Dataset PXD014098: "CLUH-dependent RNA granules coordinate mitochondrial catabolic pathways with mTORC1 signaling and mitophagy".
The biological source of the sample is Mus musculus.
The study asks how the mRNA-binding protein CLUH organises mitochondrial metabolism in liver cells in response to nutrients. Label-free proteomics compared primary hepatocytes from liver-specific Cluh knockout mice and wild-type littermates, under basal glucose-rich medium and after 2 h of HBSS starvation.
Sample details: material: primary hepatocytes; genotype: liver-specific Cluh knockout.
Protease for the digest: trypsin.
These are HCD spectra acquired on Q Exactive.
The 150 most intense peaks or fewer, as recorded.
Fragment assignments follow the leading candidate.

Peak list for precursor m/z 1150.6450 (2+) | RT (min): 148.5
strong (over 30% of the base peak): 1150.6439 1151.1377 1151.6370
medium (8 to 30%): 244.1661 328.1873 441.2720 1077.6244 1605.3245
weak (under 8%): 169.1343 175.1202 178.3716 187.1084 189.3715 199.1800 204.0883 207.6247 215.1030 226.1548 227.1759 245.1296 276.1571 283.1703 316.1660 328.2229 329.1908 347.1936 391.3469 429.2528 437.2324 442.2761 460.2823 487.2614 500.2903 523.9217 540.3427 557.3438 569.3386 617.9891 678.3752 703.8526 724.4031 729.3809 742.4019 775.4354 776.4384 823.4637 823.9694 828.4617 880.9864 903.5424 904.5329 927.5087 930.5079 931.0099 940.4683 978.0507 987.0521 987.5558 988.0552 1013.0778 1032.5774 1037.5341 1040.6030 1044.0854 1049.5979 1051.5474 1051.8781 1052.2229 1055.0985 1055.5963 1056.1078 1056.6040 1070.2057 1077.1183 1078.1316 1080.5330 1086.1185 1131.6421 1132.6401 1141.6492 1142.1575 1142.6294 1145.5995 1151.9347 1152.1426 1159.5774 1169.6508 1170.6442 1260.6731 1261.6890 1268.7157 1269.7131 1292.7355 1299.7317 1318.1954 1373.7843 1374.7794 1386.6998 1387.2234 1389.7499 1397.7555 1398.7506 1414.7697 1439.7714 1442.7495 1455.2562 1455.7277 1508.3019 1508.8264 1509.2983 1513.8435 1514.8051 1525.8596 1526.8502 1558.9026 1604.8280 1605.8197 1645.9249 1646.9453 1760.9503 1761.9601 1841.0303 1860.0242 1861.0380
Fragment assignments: y2 at 276.1571 | y3 at 347.1936 | y4 at 460.2823 | y6 at 678.3752 | y7 at 775.4354 | y8 at 903.5424 | y9 at 1032.5774 | y10 at 1131.6421 | y11 at 1260.6731 | y12 at 1373.7843 | y14 at 1558.9026 | y15 at 1645.9249 | y15^2 at 823.4637 | y16 at 1760.9503 | y16^2 at 880.9864 | y17 at 1860.0242 | y17^2 at 930.5079 | y18^2 at 987.0521 | b2 at 215.1030 | b3 at 328.1873 | b4 at 441.2720 | b5 at 540.3427 | b7 at 742.4019 | b9 at 927.5087 | b10 at 1040.6030 | b11 at 1169.6508 | b12 at 1268.7157 | b13 at 1397.7555 | b14 at 1525.8596 | b17 at 1841.0303 | b19^2 at 1013.0778 | b20^2 at 1077.1183 | y18-H2O^2 at 978.0507 | b7-H2O at 724.4031 | b14-NH3 at 1508.8264 | a2 at 187.1084 | parent-H2O^2 at 1141.6492 | parent^2 at 1150.6439 | internal-II-CO at 199.1800 | internal-KP at 226.1548 | internal-II at 227.1759 | internal-PF at 245.1296 | internal-PFA at 316.1660 | internal-PFAI at 429.2528 | internal-PFAIA at 500.2903 | b3 13C at 329.1908 | b4 13C at 442.2761 | y7 13C at 776.4384 | y15^2 13C at 823.9694 | y17^2 13C at 931.0099 | y18^2 13C at 987.5558 | y18^2 13C2 at 988.0552 | b20^2 13C at 1077.6244 | b20^2 13C2 at 1078.1316 | y10 13C at 1132.6401 | parent-H2O^2 13C at 1142.1575 | parent^2 13C at 1151.1377 | parent^2 13C2 at 1151.6370 | parent^2 13C3 at 1152.1426 | b11 13C at 1170.6442 | b12 13C at 1269.7131 | y12 13C at 1374.7794 | b13 13C at 1398.7506 | b14 13C at 1526.8502 | y16 13C at 1761.9601 | y17 13C at 1861.0380
Proposed peptides:
1) DVIIVDSGKIEVEKPFAIAKE (99%)
Formula: C105H174N24O33
Observed mass: 2299.275 Da